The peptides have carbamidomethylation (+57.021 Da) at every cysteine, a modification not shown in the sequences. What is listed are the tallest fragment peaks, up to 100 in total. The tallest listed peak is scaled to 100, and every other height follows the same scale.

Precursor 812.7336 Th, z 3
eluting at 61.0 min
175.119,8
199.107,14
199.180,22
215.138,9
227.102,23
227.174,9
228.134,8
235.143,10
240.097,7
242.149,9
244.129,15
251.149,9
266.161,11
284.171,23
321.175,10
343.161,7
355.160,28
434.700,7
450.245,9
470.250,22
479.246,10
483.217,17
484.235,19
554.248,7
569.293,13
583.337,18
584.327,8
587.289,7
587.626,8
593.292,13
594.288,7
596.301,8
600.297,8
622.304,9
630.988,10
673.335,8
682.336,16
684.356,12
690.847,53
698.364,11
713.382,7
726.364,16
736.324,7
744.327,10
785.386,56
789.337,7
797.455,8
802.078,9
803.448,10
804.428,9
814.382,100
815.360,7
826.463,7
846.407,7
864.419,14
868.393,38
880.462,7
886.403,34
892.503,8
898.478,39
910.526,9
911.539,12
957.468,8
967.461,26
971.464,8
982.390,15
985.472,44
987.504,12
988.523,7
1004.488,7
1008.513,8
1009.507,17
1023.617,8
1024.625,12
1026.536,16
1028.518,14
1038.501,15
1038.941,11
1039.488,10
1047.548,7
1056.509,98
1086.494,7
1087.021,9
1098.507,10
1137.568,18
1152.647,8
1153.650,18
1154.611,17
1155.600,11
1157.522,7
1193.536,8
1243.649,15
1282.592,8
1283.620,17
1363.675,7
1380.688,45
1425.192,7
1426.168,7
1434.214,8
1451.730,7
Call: LQAHGDYTVAPEQQLSDIWHK [99%]
Modifications: none; Formula: C109H162N30O34; Precursor mass error: -3.3 ppm; Share of listed intensity explained: 55%; Bond coverage: 14 of 20; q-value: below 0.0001; Residues the ladder does not order: L1-Q2, A3-H4, G5-T8, H20-K21
Peak assignments:
int(PE-CO)	199.11
int(PE)	227.10
b2	242.15
y2-H2O	266.16
y2	284.17
int(PEQ)	355.16
b8-H2O++	434.70
b4	450.25
y3	470.25
int(PEQQ)	483.22
b9-H2O++	484.24
y9-NH3++	569.29
y4	583.34
int(PEQQL)	596.30
y11-NH3++	682.34
y11++	690.85
y5	698.36
y12++	726.36
y6	785.39
b8-H2O	868.39
y7-H2O	880.46
b8	886.40
y7	898.48
b9-H2O	967.46
b9	985.47
y8-H2O	1008.51
y8-NH3	1009.51
y8	1026.54
a10	1028.52
b10-H2O	1038.50
b10-NH3	1039.49
b10	1056.51
y9-NH3	1137.57
b12	1282.59
y10	1283.62
y11-NH3	1363.68
y11	1380.69
y12	1451.73

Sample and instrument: The sample was prepared from Nasonia vitripennis. For digestion, trypsin was used. Acquired on Q Exactive HF.